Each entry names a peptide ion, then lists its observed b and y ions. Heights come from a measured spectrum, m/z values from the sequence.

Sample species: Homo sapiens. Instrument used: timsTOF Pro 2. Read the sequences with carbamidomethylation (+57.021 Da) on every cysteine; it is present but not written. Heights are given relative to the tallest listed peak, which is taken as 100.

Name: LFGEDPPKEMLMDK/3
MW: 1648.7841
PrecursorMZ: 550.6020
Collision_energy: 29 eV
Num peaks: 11
262.1397 23 y2
393.1802 21 y3
544.7776 32 y9++
562.2507 17 b5
637.3048 30 y5
695.3231 100 y12++
766.3474 23 y6
768.8573 29 y13++
894.4423 16 y7
991.4951 20 y8
1088.5479 16 y9

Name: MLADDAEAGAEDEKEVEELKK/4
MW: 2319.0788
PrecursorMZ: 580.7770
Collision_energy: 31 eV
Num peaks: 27
275.2078 24 y2
316.1689 23 b3
388.2918 33 y3
431.1959 28 b4
517.3344 27 y4
546.2228 76 b5
566.3164 41 y9++
617.2599 33 b6
623.8299 32 y10++
646.3770 52 y5
688.3512 29 y11++
723.8698 35 y12++
745.4454 22 y6
746.3026 31 b7
752.3805 100 y13++
787.8990 66 y14++
788.3276 39 b15++
852.4203 32 y15++
874.4880 33 y7
887.9389 37 y16++
945.3983 2 b10
945.4524 22 y17++
1002.5830 29 y8
1002.9658 19 y18++
1038.4844 43 y19++
1246.6525 22 y10
1375.6951 20 y11

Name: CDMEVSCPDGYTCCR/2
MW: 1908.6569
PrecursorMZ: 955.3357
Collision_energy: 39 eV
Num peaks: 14
276.0649 17 b2
407.1053 68 b3
495.1802 84 y3
536.1479 96 b4
596.2279 57 y4
635.2164 63 b5
722.2484 83 b6
816.3127 100 y6
882.2791 48 b7
931.3397 53 y7
1028.3925 76 y8
1188.4231 68 y9
1275.4551 61 y10
1374.5236 20 y11

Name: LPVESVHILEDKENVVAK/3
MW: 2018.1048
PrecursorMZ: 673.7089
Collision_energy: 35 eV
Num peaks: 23
218.1499 40 y2
317.2183 31 y3
381.7109 48 b7++
438.2529 51 b8++
439.2551 4 b4
451.7507 44 y8++
526.2871 50 b5
559.3162 48 b10++
625.3555 28 b6
659.3723 18 y6
747.4197 46 y13++
762.4145 49 b7
787.4672 20 y7
790.9358 34 y14++
851.9542 32 b15++
855.4570 100 y15++
875.4985 14 b8
902.4942 46 y8
904.9913 93 y16++
953.5176 90 y17++
1031.5367 21 y9
1144.6208 43 y10
1257.7048 37 y11

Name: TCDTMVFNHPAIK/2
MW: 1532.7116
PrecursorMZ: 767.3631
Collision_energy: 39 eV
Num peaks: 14
262.0856 19 b2
331.2340 48 y3
377.1125 100 b3
428.2867 47 y4
478.1602 23 b4
565.3456 48 y5
679.3886 31 y6
708.2691 24 b6
826.4570 21 y7
925.5254 19 y8
1056.5659 18 y9
1157.6135 25 y10
1272.6405 11 y11
1387.6133 6 b12

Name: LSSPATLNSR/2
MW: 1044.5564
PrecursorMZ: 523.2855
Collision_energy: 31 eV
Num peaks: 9
262.1510 57 y2
376.1939 54 y3
489.2780 62 y4
557.2930 38 b6
590.3256 79 y5
661.3628 99 y6
758.4155 74 y7
845.4476 100 y8
932.4796 48 y9

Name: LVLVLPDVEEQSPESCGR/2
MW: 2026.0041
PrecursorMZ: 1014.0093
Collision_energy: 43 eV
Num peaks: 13
326.2438 100 b3
425.3122 49 b4
538.3963 77 b5
635.4490 47 b6
705.2985 31 y6
792.3305 35 y7
849.5444 46 b8
920.3890 36 y8
1049.4316 27 y9
1107.6296 28 b10
1178.4742 35 y10
1392.5696 30 y12
1489.6223 8 y13

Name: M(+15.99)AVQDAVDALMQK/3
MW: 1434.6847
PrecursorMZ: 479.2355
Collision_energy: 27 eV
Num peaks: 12
318.1482 73 b3
406.2119 45 y3
446.2068 74 b4
519.2960 27 y4
561.2337 60 b5
590.3331 41 y5
632.2708 43 b6
705.3600 100 y6
731.3392 31 b7
804.4284 41 y7
846.3662 62 b8
875.4655 57 y8

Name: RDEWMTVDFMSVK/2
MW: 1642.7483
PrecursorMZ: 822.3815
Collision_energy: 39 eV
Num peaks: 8
587.2573 100 b4
611.3221 67 y5
718.2977 73 b5
825.4175 43 y7
918.4138 49 b7
926.4652 63 y8
1033.4408 75 b8
1180.5092 84 b9

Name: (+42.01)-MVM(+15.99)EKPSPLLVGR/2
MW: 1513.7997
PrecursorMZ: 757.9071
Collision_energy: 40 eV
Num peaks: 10
273.1267 31 b2
331.2088 27 y3
420.1621 27 b3
549.2047 29 b4
677.2997 16 b5
741.4617 6 y7
838.5145 100 y8
966.6095 16 y9
1095.6521 14 y10
1242.6875 28 y11

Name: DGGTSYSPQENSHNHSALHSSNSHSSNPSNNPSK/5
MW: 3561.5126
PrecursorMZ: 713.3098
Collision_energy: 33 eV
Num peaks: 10
331.1248 63 b4
559.2834 91 y5
581.2202 87 b6
668.2522 67 b7
743.3682 76 y7
840.8697 68 y16++
857.4112 74 y8
885.3591 92 b17++
932.9302 100 y18++
944.4432 59 y9

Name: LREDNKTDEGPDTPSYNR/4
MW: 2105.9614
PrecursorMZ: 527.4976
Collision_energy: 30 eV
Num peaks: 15
318.6586 100 y5++
452.2252 26 y3
514.2620 29 b4
539.2573 71 y4
568.2543 30 y10++
579.7729 65 b10++
636.3100 80 y5
685.8127 35 b12++
736.3366 42 b13++
737.3577 28 y6
740.3392 19 y13++
756.3999 20 b6
857.4476 34 b7
972.4745 9 b8
1158.5386 29 b10